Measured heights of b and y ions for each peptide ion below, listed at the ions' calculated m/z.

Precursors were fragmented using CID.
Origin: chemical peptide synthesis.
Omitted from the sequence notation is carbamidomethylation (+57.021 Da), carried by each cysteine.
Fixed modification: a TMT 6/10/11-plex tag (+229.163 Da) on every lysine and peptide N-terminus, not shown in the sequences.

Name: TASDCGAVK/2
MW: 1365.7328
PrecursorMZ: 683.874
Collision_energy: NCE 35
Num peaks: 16
331.218 13 b1+
376.276 38 y1+
402.255 13 b2+
475.344 16 y2+
489.287 8 b3+
546.381 6 y3+
603.403 19 y4+
604.314 100 b4+
763.433 89 y5+
764.345 30 b5+
821.366 7 b6+
878.460 12 y6+
892.403 23 b7+
965.492 18 y7+
991.472 30 b8+
1036.529 26 y8+

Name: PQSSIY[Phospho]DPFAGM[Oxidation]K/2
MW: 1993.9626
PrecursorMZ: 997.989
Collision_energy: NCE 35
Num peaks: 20
376.276 7 y1+
455.282 9 b2+
523.311 1 y2+
542.314 6 b3+
580.333 6 y3+
629.346 5 b4+
651.370 6 y4+
742.430 7 b5+
895.491 87 y6+
985.459 4 b6+
1010.518 3 y7+
1100.486 100 b7+
1253.547 5 y8+
1344.607 7 b9+
1366.632 3 y9+
1415.645 8 b10+
1453.664 4 y10+
1472.666 2 b11+
1540.696 3 y11+
1619.701 3 b12+

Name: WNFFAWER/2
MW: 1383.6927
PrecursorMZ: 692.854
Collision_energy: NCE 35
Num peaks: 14
304.162 3 y2+
416.250 20 b1+
428.211 2 y6++
490.241 8 y3+
530.292 21 b2+
561.278 12 y4+
677.361 25 b3+
708.346 16 y5+
824.429 50 b4+
855.415 20 y6+
895.466 100 b5+
969.458 55 y7+
1081.546 33 b6+
1210.588 54 b7+

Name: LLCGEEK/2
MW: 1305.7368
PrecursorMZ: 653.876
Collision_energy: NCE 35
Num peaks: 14
343.254 71 b1+
376.276 47 y1+
426.210 24 y5++
456.338 41 b2+
482.752 53 y6++
505.318 41 y2+
616.369 29 b3+
634.361 12 y3+
673.390 6 b4+
691.382 53 y4+
802.433 41 b5+
851.413 65 y5+
931.476 35 b6+
964.497 100 y6+

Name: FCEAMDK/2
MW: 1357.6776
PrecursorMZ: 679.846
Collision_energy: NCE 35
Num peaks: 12
376.276 82 y1+
377.239 26 b1+
411.715 1 y5++
491.303 12 y2+
537.269 9 b2+
622.343 14 y3+
693.380 25 y4+
737.349 14 b4+
822.423 11 y5+
868.389 9 b5+
982.453 29 y6+
983.416 100 b6+

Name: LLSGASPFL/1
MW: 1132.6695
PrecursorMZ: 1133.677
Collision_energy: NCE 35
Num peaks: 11
343.254 6 b1+
376.223 2 y3+
456.338 15 b2+
543.370 15 b3+
600.392 24 b4+
671.429 53 b5+
678.346 1 y7+
758.461 100 b6+
791.430 3 y8+
855.514 2 b7+
1002.582 33 b8+